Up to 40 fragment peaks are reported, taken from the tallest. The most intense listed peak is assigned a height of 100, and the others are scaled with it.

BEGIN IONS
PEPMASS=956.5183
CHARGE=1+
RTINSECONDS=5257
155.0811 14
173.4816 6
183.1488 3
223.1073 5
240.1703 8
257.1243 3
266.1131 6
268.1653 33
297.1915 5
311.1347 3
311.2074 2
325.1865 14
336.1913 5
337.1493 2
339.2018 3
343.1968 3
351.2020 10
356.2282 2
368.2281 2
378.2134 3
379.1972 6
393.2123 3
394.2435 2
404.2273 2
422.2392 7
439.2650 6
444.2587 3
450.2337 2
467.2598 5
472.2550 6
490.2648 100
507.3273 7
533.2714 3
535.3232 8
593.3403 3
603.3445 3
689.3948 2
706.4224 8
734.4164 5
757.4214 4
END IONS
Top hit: AQGPLPGLGF
How sure: 99%
Elemental formula: C45H69N11O12
Theoretical neutral mass: 955.5127 Da
Share of listed intensity explained: 69%
Backbone bonds with an ion: 7 of 9
Species: Homo sapiens
Peaks accounted for: internal GP 155.08; y2 223.11; b3 257.12; internal GPL 268.17; internal PGLG 325.19; y3 336.19; y4 393.21; a5 439.27; b5-NH3 450.23; b5 467.26; y5 490.26; internal PLPGLG 535.32; y6 603.34; a8 706.42; b8 734.42; y8 757.42

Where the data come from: Sample organism: Homo sapiens. Experimental condition: run type: fraction series; strain: SK-N-MC expressing HLA-A*02:01; material: cells; health: Ewing sarcoma; treatment: untreated; extract: HLA class I peptides (bb7.2 immunoprecipitation); fraction: 7. The workflow contained no protease digestion step. Source instrument: Orbitrap Fusion.